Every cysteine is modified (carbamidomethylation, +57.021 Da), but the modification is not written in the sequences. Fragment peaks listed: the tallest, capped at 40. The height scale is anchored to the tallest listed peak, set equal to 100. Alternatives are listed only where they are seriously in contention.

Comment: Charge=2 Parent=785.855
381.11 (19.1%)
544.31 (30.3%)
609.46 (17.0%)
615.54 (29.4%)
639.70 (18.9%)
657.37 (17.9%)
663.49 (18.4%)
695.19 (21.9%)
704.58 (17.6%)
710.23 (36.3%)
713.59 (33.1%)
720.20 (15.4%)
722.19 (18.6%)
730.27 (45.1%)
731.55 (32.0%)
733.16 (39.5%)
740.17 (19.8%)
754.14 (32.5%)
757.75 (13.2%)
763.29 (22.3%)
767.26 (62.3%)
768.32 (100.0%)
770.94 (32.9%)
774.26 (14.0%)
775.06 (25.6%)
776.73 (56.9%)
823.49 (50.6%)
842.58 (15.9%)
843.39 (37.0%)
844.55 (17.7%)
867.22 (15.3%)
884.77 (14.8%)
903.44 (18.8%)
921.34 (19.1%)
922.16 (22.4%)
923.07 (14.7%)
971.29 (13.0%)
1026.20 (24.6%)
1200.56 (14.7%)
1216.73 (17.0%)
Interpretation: EQLDNQLDAYMSK[Oxidation]
Confidence: 99%
Molecular formula: C65H103N17O26S; Taxon: Homo sapiens; Precursor neutral mass: 1569.695 Da; Residues the ladder does not order: E1-Q2, D4-N5, D8-A9, M11-K13
Interpreted peaks: y3+ at 381.11; y4+ at 544.31; y11++ at 657.37; b6-H2O+ at 710.23; y6+ at 730.27; precursor-H2O++ at 776.73; b7-H2O+ at 823.49; y7+ at 843.39; y7+ M+1 at 844.55; y8+ at 971.29; y10+ at 1200.56

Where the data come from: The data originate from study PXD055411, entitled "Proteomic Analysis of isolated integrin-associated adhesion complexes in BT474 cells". Organism(s): Homo sapiens. Instrument used: LTQ FT. Fragment tolerance: 0.5 m/z.